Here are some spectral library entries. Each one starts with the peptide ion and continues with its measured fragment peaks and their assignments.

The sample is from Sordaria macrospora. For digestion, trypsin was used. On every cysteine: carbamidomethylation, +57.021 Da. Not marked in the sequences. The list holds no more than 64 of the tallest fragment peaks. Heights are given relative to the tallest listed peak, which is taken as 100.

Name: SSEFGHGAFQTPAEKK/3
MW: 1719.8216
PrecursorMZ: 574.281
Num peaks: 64
120.08 28
129.07 15 internal GA
129.10 28 y1-H2O
130.09 3 y1-NH3
136.08 12
147.08 33 a2
147.11 10 y1
157.06 12 b2-H2O
165.10 3
169.10 6 internal PA
175.07 25 b2
195.09 5 internal GH
199.07 5
240.13 12
265.12 12
275.21 27 y2
286.10 19 b3-H2O
293.11 6
298.14 16 internal PAE
323.15 2 internal GHGA
386.24 4 y3-H2O
404.25 7 y3
425.19 4
426.24 14 internal PAEK
444.25 2
470.21 7
475.29 10 y4
554.33 3 y5-H2O
572.34 100 y5
581.24 4
599.26 4
607.82 7
617.28 6
629.36 3
634.31 3
637.29 3
673.39 27 y6
700.87 3
702.28 3 b7
709.87 7
728.32 3
730.39 3
745.33 8 a8
755.31 4 b8-H2O
765.38 8
773.32 15 b8
774.34 19
784.41 3 y7-NH3
785.38 3
792.39 5
801.44 3 y7
817.90 5
856.39 11
874.38 5
892.40 3 a9
902.38 3 b9-H2O
920.39 20 b9
930.45 2
948.51 6 y8
1048.44 15 b10
1059.55 4 y10-NH3
1076.56 20 y10
1132.48 3 b11-NH3
1143.54 2
Conf.: 0.99

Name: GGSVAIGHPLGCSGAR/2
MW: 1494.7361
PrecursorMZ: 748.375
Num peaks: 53
110.07 5 Imm-H
129.10 3
167.09 1 internal GH-CO
175.12 3 y1
195.09 4 internal GH
196.57 3
202.08 3 b3
255.11 2
255.14 4
273.12 1
273.16 3 a4
283.14 5 b4-H2O
297.16 1
301.15 3 b4
308.17 1 internal IGH
326.18 3
327.17 1
344.19 6 a5
351.21 1
354.18 12 b5-H2O
372.19 9 b5
390.21 1 y4
411.20 1
429.21 1
440.25 2
457.28 3
464.22 3
467.26 3 b6-H2O
477.73 3 y9++
506.24 3 y10++
524.28 1 b7-H2O
562.79 4 y11++
566.26 1
577.31 3
598.30 4 y12++
607.26 7 y6
634.33 1
647.84 1 y13++
651.36 12 a8
661.34 5 b8-H2O
679.35 14 b8
720.35 4 y7
739.37 1 parent-H2O++
800.37 1 y8-NH3
817.40 100 y8
829.52 1
889.49 1 b10
954.46 17 y9
994.44 1 y10-NH3
1011.48 59 y10
1124.56 20 y11
1149.54 1
1195.60 14 y12
Conf.: 0.99

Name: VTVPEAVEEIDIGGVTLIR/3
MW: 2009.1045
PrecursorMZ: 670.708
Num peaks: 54
144.51 1
151.75 1
159.09 2
170.30 1
173.13 2 a2
175.12 8 y1
183.11 9 b2-H2O
190.92 1
201.12 10 b2
227.10 4 internal PE
229.12 5 internal VE
237.16 2
241.08 2 internal EE-H2O
259.09 1 internal EE
282.18 9 b3-H2O
288.20 6 y2
297.16 1
298.14 9 internal PEA
369.21 5
397.21 10 internal VPEA
401.29 3 y3
480.24 2
487.20 2 internal EEID
496.28 3
502.33 16 y4
526.25 8 internal PEAVE
548.23 1
579.31 11 b6-H2O
586.56 2
597.33 2 b6
601.40 4 y5
655.29 12 internal PEAVEE
657.31 2
658.43 27 y6
678.38 7 b7-H2O
708.35 4
715.45 100 y7
754.35 2
768.37 3
807.42 3 b8-H2O
828.53 18 y8
835.46 2
837.39 3
883.40 21
936.46 6 b9-H2O
943.56 33 y9
954.46 4
996.48 2
1056.64 5 y10
1182.58 6 b11
1185.68 2 y11
1248.22 2
1314.71 3
1411.86 2
Conf.: 0.99

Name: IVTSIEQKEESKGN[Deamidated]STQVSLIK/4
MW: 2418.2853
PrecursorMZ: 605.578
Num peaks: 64
171.07 2
173.13 16 internal VT-CO
183.11 2 internal VT-H2O
185.16 100 a2
187.15 2 y3++
189.09 10 internal TS
201.12 7 internal VT
213.16 32 b2
216.13 2 internal SK
230.11 2 internal TQ
239.15 2
240.13 2
243.13 4 internal IE
258.11 2 internal EQ
260.20 11 y2
270.15 2
284.16 13 internal TSI-H2O
302.17 2 internal TSI
314.21 3 b3
373.28 3 y3
383.23 2 b4-H2O
388.18 2 internal SKGN[Deamidated]
429.27 2
431.21 5 internal TSIE
460.31 13 y4
559.38 5 y5
630.32 2
667.32 3
687.45 2 y6
703.03 2
730.37 3
769.74 2
788.49 6 y7
816.40 2 b15++
825.43 2
859.41 4
860.43 2
875.52 48 y8
880.45 4 y16-NH3++
880.94 7
889.46 4
909.42 2
944.50 2 y17-H2O++
944.98 3 y17-NH3++
945.46 6
946.45 4
953.48 3 y17++
954.00 13
990.55 9 y9
991.54 4
997.47 4
1014.46 3
1029.51 2
1031.48 6
1047.57 44 y10
1053.52 2
1054.04 4
1145.54 2
1262.69 6 y12
1332.63 14
1520.76 7 y14
1648.85 6 y15
2019.05 9 y18
2207.13 43 y20
Conf.: 0.99

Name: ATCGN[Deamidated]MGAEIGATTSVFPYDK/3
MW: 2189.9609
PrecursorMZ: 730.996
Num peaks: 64
155.08 3
157.10 3
159.09 3
173.09 8 b2
183.15 5
185.09 5
197.13 3
212.10 4
219.08 4
233.13 6 internal PY-CO
258.11 5 internal GAE
261.12 3 internal PY
262.14 16 y2
270.14 3
272.12 2
315.11 8 b3-H2O
325.19 3
341.22 3
371.19 4 internal GAEI
376.15 14 internal PYD
401.20 4
425.20 8 y3
451.23 3
464.13 5 internal CGN[Deamidated]M
487.26 3
504.24 4 y4-H2O
522.26 100 y4
523.23 6
525.31 4
561.20 2
618.20 6 b6-H2O
636.21 9 b6
651.31 7 y5-H2O
669.32 58 y5
675.22 5 b7-H2O
692.34 5
693.23 6 b7
703.21 2
721.22 7
746.25 8 b8-H2O
764.27 8 b8
768.39 19 y6
855.42 38 y7
857.28 4
875.30 18 b9-H2O
893.31 27 b9
912.46 5
956.47 28 y8
988.39 4 b10-H2O
995.51 2
1006.39 4 b10
1021.48 5
1045.40 5 b11-H2O
1057.51 24 y9
1059.51 7
1060.51 7
1063.42 6 b11
1110.55 2 y10-H2O
1128.55 10 y10
1134.46 5 b12
1149.55 8
1167.57 16 y11-H2O
1185.57 33 y11
1298.64 4
Conf.: 0.95

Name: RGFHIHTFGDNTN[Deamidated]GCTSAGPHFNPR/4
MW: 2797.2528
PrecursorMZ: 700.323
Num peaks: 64
221.13 10
232.14 9
239.11 9 internal HT
272.17 28 y2
335.67 12 y5++
385.13 6
386.21 27 y3
416.72 8
470.26 8 a4
498.26 37 b4
533.28 43 y4
547.82 7
583.35 58 a5
611.34 82 b5
622.79 41
642.31 7
644.37 17
651.30 24
670.34 21 y5
691.82 20
692.06 7
696.08 20 parent-NH3++++
696.32 51 parent-NH3++++ isotope
696.56 19
720.40 35 a6
730.31 7
748.40 58 b6
750.34 8
767.40 61 y6
805.43 11
816.36 13
824.42 100 y7
831.44 37 b7-H2O
849.44 23 b7
856.52 7
895.45 51 y8
929.93 7
945.48 8
950.51 7
967.41 8
982.48 48 y9
996.51 11 b8
1003.47 21
1053.53 8 b9
1060.49 22
1083.53 35 y10
1147.50 11
1168.54 26
1244.56 6
1265.59 7 b11-NH3
1282.60 28 b11
1300.57 42 y12
1301.59 15
1365.63 11 b12-H2O
1383.65 18 b12
1415.59 45 y13
1481.65 9 b13-NH3
1498.67 17 b13
1517.67 13
1555.69 10 b14
1556.70 11 b14 isotope
1802.74 20 y17
1949.80 19 y18
2050.84 10 y19
Conf.: 0.90
Alternative assignments: RGFHIHTFGDNTNGCTSAGPHFNPR via the M+1 peak [0.05]